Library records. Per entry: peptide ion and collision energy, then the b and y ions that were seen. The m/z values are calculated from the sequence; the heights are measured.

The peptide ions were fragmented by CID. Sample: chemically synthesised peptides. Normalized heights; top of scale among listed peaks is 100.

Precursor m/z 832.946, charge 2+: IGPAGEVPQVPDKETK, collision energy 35
248.160   2 (y2)
339.203   2 (b4)
377.203   1 (y3)
396.224   1 (b5)
505.298   8 (y4)
521.282   1 (y9 2+)
525.267   6 (b6)
620.325   2 (y5)
624.335   25 (b7)
635.338   1 (y11 2+)
663.849   2 (y12 2+)
699.367   6 (y13 2+)
709.370   3 (b14 2+)
717.378   41 (y6)
721.388   3 (b8)
747.894   35 (y14 2+)
759.894   7 (b15 2+)
776.404   42 (y15 2+)
816.446   10 (y7)
849.446   5 (b9)
944.505   2 (y8)
948.515   28 (b10)
1041.557   100 (y9)
1045.568   1 (b11)
1140.626   19 (y10)
1160.595   7 (b12)
1269.668   4 (y11)
1288.690   1 (b13)
1326.690   8 (y12)
1397.727   1 (y13)
1417.732   5 (b14)
1494.780   1 (y14)
1518.780   1 (b15)
1551.801   1 (y15)

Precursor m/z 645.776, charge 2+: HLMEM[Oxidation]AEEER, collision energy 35
251.150   44 (b2)
304.162   17 (y2)
317.146   1 (y5 2+)
329.638   1 (b5 2+)
365.157   2 (b6 2+)
382.191   5 (b3)
433.204   6 (y3)
455.185   1 (y7 2+)
494.199   1 (b8 2+)
511.233   8 (b4)
562.247   4 (y4)
577.247   7 (y9 2+)
633.284   9 (y5)
658.269   3 (b5)
729.306   3 (b6)
780.319   12 (y6)
858.348   6 (b7)
909.362   24 (y7)
987.391   16 (b8)
1040.402   100 (y8)
1116.434   5 (b9)
1153.486   19 (y9)

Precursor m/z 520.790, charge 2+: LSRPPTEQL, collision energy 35
201.123   4 (b2)
260.160   10 (y2)
276.169   1 (b5 2+)
357.224   38 (b3)
389.203   5 (y3)
391.214   10 (b7 2+)
454.277   26 (b4)
455.243   100 (b8 2+)
464.248   32 (y8 2+)
490.251   8 (y4)
551.330   1 (b5)
587.304   2 (y5)
652.378   7 (b6)
684.356   33 (y6)
781.420   30 (b7)
840.457   6 (y7)
909.479   14 (b8)
927.489   4 (y8)

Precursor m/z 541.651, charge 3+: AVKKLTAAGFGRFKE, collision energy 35
171.113   5 (b2)
212.116   5 (y3 2+)
214.155   3 (b4 2+)
276.155   9 (y2)
290.166   2 (y4 2+)
299.208   4 (b3)
318.677   7 (y5 2+)
321.221   2 (b6 2+)
392.211   20 (y6 2+)
392.258   20 (b8 2+)
420.722   35 (y7 2+)
420.769   35 (b9 2+)
423.224   12 (y3)
427.303   20 (b4)
456.240   100 (y8 2+)
491.759   21 (y9 2+)
494.303   9 (b10 2+)
522.814   17 (b11 2+)
579.325   9 (y4)
598.825   57 (y11 2+)
636.346   71 (y5)
641.434   15 (b6)
662.872   47 (y12 2+)
674.398   17 (b13 2+)
712.472   9 (b7)
726.920   84 (y13 2+)
738.446   81 (b14 2+)
776.454   6 (y14 2+)
783.415   29 (y6)
783.509   29 (b8)
840.436   67 (y7)
840.530   67 (b9)
911.473   35 (y8)
982.510   3 (y9)
987.599   1 (b10)
1083.558   1 (y10)
1196.642   1 (y11)

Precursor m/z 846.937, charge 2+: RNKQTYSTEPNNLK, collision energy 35
260.197   1 (y2)
271.151   1 (b2)
374.240   3 (y3)
399.246   3 (b3)
488.283   4 (y4)
527.305   4 (b4)
533.264   1 (y9 2+)
554.773   1 (b9 2+)
583.788   1 (y10 2+)
585.336   53 (y5)
603.299   3 (b10 2+)
628.353   5 (b5)
660.321   3 (b11 2+)
714.378   5 (y6)
717.342   23 (b12 2+)
768.886   3 (y13 2+)
773.884   33 (b13 2+)
791.416   14 (b6)
815.426   8 (y7)
878.448   4 (b7)
902.458   8 (y8)
979.496   5 (b8)
1065.521   6 (y9)
1108.538   100 (b9)
1166.569   3 (y10)
1205.591   3 (b10)
1294.627   1 (y11)
1319.634   4 (b11)
1422.722   1 (y12)
1433.677   3 (b12)
1536.765   2 (y13)
1546.761   1 (b13)

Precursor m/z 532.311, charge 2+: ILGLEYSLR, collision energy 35
175.119   1 (y1)
227.175   21 (b2)
284.197   9 (b3)
288.203   2 (y2)
334.174   1 (y5 2+)
375.235   6 (y3)
390.716   1 (y6 2+)
397.281   9 (b4)
419.227   1 (y7 2+)
475.769   6 (y8 2+)
526.324   2 (b5)
538.298   12 (y4)
667.341   31 (y5)
689.387   3 (b6)
776.419   1 (b7)
780.425   5 (y6)
837.446   100 (y7)
889.503   1 (b8)
950.531   5 (y8)

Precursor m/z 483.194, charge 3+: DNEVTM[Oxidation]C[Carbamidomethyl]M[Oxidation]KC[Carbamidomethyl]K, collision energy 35
147.113   1 (y1)
218.123   1 (y3 2+)
230.077   11 (b2)
291.641   1 (y4 2+)
307.143   1 (y2)
359.120   10 (b3)
435.238   2 (y3)
445.174   11 (y6 2+)
458.188   8 (b4)
495.697   100 (y7 2+)
545.232   42 (y8 2+)
559.236   1 (b5)
571.220   2 (b9 2+)
582.274   1 (y4)
609.753   50 (y9 2+)
651.235   1 (b10 2+)
889.340   1 (y6)
1013.337   1 (b8)

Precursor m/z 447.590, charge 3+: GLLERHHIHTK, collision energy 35
147.113   3 (y1)
171.113   9 (b2)
193.113   1 (y3 2+)
248.160   8 (y2)
284.197   4 (b3)
285.174   1 (b5 2+)
318.185   30 (y5 2+)
353.703   6 (b6 2+)
385.219   25 (y3)
386.714   4 (y6 2+)
413.239   8 (b4)
422.233   18 (b7 2+)
464.765   24 (y7 2+)
478.775   11 (b8 2+)
498.303   16 (y4)
529.286   25 (y8 2+)
547.304   49 (b9 2+)
569.341   7 (b5)
585.828   100 (y9 2+)
597.828   31 (b10 2+)
635.362   6 (y5)
642.370   1 (y10 2+)
706.399   22 (b6)
772.421   1 (y6)
843.458   2 (b7)
928.522   1 (y7)
956.542   6 (b8)

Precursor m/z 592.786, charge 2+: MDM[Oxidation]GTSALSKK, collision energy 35
247.075   4 (b2)
275.208   2 (y2)
317.200   1 (y6 2+)
362.240   9 (y3)
367.724   1 (y7 2+)
394.110   5 (b3)
396.235   1 (y8 2+)
451.132   3 (b4)
469.752   100 (y9 2+)
475.324   5 (y4)
527.266   25 (y10 2+)
546.361   5 (y5)
552.179   25 (b5)
633.393   15 (y6)
639.211   1 (b6)
710.248   1 (b7)
734.441   11 (y7)
791.462   27 (y8)
823.332   4 (b8)
910.365   3 (b9)
938.498   8 (y9)
1038.459   4 (b10)
1053.525   5 (y10)

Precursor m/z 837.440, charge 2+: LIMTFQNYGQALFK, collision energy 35
294.181   15 (y2)
358.216   3 (b3)
407.265   13 (y3)
459.264   8 (b4)
478.302   23 (y4)
534.777   2 (y9 2+)
606.332   17 (b5)
606.361   17 (y5)
608.311   7 (y10 2+)
658.835   10 (y11 2+)
663.382   53 (y6)
724.356   100 (y12 2+)
734.391   17 (b6)
780.898   3 (y13 2+)
826.446   26 (y7)
848.433   3 (b7)
940.489   56 (y8)
1011.497   12 (b8)
1068.518   69 (b9)
1068.547   69 (y9)
1196.577   12 (b10)
1215.616   35 (y10)
1267.614   13 (b11)
1316.663   35 (y11)
1380.698   23 (b12)
1447.704   16 (y12)
1527.766   9 (b13)
1560.788   1 (y13)